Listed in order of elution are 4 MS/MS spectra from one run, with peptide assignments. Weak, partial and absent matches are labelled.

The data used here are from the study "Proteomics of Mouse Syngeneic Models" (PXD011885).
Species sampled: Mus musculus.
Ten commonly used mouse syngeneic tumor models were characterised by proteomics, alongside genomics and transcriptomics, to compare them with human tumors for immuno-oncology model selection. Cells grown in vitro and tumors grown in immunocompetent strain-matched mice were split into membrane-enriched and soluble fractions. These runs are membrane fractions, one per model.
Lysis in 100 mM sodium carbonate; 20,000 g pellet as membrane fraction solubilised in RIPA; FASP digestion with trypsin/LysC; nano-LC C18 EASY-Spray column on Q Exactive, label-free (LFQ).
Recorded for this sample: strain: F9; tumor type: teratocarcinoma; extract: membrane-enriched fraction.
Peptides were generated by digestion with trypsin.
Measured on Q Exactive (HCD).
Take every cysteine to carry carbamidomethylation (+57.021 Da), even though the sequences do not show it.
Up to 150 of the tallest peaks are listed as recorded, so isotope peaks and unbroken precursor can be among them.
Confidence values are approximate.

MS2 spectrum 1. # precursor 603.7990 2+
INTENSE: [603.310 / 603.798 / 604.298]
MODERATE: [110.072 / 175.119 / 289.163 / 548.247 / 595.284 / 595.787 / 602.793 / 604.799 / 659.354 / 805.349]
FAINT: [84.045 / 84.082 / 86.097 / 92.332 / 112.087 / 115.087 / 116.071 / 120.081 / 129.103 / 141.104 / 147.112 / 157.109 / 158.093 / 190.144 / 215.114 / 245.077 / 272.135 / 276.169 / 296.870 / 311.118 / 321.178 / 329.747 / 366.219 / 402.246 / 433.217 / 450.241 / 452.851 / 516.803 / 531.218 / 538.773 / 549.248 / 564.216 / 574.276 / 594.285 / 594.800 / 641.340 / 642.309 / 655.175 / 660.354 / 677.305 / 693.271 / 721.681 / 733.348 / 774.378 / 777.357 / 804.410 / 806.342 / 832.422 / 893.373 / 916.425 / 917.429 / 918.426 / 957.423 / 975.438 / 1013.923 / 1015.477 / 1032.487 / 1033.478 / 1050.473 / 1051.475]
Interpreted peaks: 603.798 -> precursor++, 604.298 -> precursor++ isotope, 595.284 -> precursor-NH3++, 604.799 -> precursor++ 2nd isotope, 595.787 -> precursor-NH3++ isotope, 548.247 -> b4+, 659.354 -> y6+, 289.163 -> y3+, 175.119 -> y1+, 805.349 -> b6+, 402.246 -> y4+, 1050.473 -> y9+, 86.097 -> imm L/I, 245.077 -> ED internal, 594.800 -> precursor-H2O++, 112.087 -> imm R-NH3, 158.093 -> y1-NH3+, 549.248 -> b4+ isotope, 157.109 -> y1-H2O+, 272.135 -> y3-NH3+, 1051.475 -> y9+ isotope, 660.354 -> y6+ isotope, 215.114 -> y2-NH3+, 1032.487 -> b9+, 1033.478 -> y9-NH3+, 84.045 -> imm E-H2O, 975.438 -> b8+, 774.378 -> y7+, 531.218 -> b4-NH3+, 641.340 -> y6-H2O+, 777.357 -> a6+, 433.217 -> b3+, 120.081 -> imm F, 321.178 -> y6-H2O++
Interpretation: RFEDQELGGR (very strong)
Mods: none | Bonds covered: 7 of 9

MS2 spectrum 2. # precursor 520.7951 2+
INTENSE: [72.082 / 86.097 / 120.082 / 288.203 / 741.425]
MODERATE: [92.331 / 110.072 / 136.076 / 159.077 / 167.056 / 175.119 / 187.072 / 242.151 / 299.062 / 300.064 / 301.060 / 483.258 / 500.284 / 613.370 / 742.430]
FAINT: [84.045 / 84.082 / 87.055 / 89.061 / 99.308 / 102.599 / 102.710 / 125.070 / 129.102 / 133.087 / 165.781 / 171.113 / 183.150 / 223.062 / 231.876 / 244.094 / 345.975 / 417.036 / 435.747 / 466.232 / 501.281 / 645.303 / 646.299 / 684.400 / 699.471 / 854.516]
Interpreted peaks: 86.097 -> imm L/I, 741.425 -> y7+, 288.203 -> y2+, 187.072 -> b2+, 500.284 -> y4+, 742.430 -> y7+ isotope, 159.077 -> a2+, 175.119 -> y1+, 242.151 -> ALG internal, 613.370 -> y5+, 483.258 -> y4-NH3+, 854.516 -> y8+, 684.400 -> y6+, 171.113 -> LG internal
Interpretation: DALGALPDLR (very strong)
Mods: none | Bonds covered: 7 of 9

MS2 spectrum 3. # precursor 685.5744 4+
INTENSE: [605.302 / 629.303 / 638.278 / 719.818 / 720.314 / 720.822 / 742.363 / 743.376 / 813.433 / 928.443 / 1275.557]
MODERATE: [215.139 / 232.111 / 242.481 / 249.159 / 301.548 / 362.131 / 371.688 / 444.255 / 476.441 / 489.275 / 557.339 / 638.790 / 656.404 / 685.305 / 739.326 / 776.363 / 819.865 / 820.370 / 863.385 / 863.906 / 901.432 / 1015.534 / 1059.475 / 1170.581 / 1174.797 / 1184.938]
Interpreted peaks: 742.363 -> y6+, 605.302 -> y5+, 720.314 -> y11++ isotope, 719.818 -> y11++, 813.433 -> b8+, 638.278 -> y10++, 928.443 -> y7+, 720.822 -> y11++ 2nd isotope, 629.303 -> b6+, 1275.557 -> y10+, 863.385 -> y14++, 820.370 -> y13++ isotope, 1059.475 -> y8+, 819.865 -> y13++, 371.688 -> y6++, 776.363 -> b15++
Interpretation: GTHYGLLANSSSIYSEMWHTQSNR (strong)
Mods: none | Bonds covered: 11 of 23

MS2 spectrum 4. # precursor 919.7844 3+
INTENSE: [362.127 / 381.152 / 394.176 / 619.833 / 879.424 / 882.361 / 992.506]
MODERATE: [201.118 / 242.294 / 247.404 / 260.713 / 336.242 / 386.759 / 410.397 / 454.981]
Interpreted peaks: 992.506 -> b9+, 882.361 -> y7+, 879.424 -> b8+, 394.176 -> y3+
Interpretation: AAEHILEDLITIDVENVMEDICSK (weak)